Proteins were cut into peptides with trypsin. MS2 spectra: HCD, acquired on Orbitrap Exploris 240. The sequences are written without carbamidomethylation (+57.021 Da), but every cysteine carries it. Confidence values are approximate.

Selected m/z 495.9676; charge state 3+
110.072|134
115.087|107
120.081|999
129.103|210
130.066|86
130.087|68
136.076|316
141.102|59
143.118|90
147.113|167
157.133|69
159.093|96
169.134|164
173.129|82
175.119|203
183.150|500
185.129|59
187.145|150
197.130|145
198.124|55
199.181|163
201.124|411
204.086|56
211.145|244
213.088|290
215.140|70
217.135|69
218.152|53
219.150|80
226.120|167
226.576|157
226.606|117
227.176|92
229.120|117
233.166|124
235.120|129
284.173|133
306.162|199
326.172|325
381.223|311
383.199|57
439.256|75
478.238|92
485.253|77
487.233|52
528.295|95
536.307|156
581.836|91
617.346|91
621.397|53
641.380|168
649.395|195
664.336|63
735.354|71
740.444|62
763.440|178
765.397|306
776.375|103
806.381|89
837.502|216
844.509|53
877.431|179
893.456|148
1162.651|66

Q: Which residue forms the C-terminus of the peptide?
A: That is lysine (K).

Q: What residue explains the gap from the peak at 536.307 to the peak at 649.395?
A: The gap equals 113.088 and corresponds to leucine or isoleucine (L/I), which has a residue mass of 113.084.

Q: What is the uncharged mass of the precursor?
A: By the relation M = (m/z − 1.00728) × 3, M is 1484.881 Da.

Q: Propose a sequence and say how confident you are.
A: IPIPDLPVIFPHK
Match probability: 99%

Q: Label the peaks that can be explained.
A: 110.072 is imm H; 120.081 is imm F; 129.103 is y(1)-H2O; 130.087 is y(1)-NH3; 147.113 is y(1); 183.150 is a(2); 211.145 is b(2); 284.173 is y(2); 326.172 is int(IPD); 381.223 is y(3); 439.256 is int(IPDL); 528.295 is y(4); 536.307 is b(5); 581.836 is y(10)++; 621.397 is a(6); 641.380 is y(5); 649.395 is b(6); 740.444 is y(6); 837.502 is y(7)

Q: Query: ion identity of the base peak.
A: Identity of m/z 120.081: imm F - the immonium ion of phenylalanine.

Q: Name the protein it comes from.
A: (thale cress) hypothetical protein (AT9943_LOCUS9655, A0A7G2EGU8), residues 1354 to 1366 (other genes whose proteins hold it: 3).